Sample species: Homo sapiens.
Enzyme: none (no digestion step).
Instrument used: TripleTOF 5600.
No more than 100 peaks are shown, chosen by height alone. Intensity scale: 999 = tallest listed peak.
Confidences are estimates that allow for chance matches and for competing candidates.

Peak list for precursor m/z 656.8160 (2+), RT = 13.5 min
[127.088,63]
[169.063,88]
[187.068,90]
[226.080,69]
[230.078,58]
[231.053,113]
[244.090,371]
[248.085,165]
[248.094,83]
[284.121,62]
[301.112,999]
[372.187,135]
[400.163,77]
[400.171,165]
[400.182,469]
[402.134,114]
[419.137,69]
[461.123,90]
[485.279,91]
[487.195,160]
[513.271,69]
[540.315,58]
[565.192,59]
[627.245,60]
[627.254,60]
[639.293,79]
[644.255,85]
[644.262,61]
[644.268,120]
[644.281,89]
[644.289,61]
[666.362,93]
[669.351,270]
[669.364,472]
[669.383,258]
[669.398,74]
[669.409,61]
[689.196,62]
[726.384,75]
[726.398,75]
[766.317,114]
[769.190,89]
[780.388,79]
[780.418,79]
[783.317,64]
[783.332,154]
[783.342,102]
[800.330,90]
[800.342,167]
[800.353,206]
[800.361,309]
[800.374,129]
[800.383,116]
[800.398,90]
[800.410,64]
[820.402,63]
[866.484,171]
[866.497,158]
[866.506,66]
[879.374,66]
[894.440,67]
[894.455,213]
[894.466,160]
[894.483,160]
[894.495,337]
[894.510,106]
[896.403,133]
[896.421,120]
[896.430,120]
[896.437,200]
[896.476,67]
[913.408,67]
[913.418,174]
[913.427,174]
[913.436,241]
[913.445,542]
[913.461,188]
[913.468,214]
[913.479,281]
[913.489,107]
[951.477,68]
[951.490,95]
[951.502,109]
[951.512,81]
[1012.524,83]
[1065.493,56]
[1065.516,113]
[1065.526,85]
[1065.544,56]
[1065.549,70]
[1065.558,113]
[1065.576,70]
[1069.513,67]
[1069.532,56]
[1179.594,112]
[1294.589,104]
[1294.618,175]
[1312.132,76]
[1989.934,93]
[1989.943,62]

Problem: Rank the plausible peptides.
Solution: [+42.0106]-SGGGVIRGPAGNND
Probability: 0.99

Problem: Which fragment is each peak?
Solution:
169.063: b2-H2O+
187.068: b2+
226.080: b3-H2O+
230.078: y2-H2O+
231.053: y2-NH3+
244.090: b3+
248.085: y2+
301.112: b4+
372.187: a5+
400.182: b5+
402.134: y4-NH3+
419.137: y4+
513.271: b6+
627.245: y7-NH3+
644.262: y7+
669.364: b7+
726.384: b8+
783.342: y8-NH3+
800.361: y8+
866.484: a10+
894.483: b10+
896.421: y9-NH3+
913.445: y9+
951.502: b11+
1012.524: y10+
1065.544: b12+
1069.532: y11+
1179.594: b13+

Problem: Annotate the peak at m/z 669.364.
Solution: m/z: 669.364 | Ion: b7+ | Description: the first 7 residues (SGGGVIR), charge 1+

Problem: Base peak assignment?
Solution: The m/z 301.112 peak is b4+, meaning the first 4 residues (SGGG), charge 1+.